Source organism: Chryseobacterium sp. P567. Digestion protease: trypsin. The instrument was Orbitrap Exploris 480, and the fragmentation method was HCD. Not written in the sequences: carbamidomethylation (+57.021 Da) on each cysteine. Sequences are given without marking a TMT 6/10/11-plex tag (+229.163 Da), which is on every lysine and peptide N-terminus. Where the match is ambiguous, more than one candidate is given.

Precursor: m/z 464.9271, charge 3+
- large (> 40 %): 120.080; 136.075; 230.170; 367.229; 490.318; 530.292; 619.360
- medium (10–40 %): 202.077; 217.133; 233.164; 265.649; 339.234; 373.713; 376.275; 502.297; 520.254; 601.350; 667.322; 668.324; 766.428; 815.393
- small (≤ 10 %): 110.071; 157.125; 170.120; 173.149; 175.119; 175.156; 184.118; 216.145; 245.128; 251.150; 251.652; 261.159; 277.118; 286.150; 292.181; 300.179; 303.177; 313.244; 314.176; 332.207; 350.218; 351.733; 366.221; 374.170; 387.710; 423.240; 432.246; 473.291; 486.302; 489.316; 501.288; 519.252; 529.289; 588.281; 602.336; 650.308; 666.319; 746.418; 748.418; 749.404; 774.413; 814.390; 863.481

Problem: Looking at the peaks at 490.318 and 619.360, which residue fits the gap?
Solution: The gap equals 129.042 and corresponds to glutamate (E), which has a residue mass of 129.043.

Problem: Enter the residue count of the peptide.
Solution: It contains 7 residues.

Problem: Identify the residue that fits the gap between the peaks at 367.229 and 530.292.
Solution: The gap equals 163.063 and corresponds to tyrosine (Y), which has a residue mass of 163.063.

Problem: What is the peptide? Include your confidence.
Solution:
#1 HYPFENK - 99%

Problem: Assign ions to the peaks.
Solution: 376.275 -> y1, 490.318 -> y2, 619.360 -> y3, 766.428 -> y4, 863.481 -> y5, 432.246 -> y5²⁺, 367.229 -> b1, 184.118 -> b1²⁺, 530.292 -> b2, 265.649 -> b2²⁺, 314.176 -> b3²⁺, 774.413 -> b4, 387.710 -> b4²⁺, 473.291 -> y2-NH3, 601.350 -> y3-H2O, 602.336 -> y3-NH3, 748.418 -> y4-H2O, 749.404 -> y4-NH3, 423.240 -> y5-H2O²⁺, 339.234 -> a1, 502.297 -> a2, 746.418 -> a4, 217.133 -> int PF-CO, 245.128 -> int PF, 277.118 -> int FE, 374.170 -> int PFE, 110.071 -> imm H, 120.080 -> imm F, 136.075 -> imm Y, 230.170 -> whole tag

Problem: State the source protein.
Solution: Isoleucine--tRNA ligase (ileS, A0AAD0YX32, Chryseobacterium indologenes), residues 620 to 626 (other genes whose proteins hold it: 1).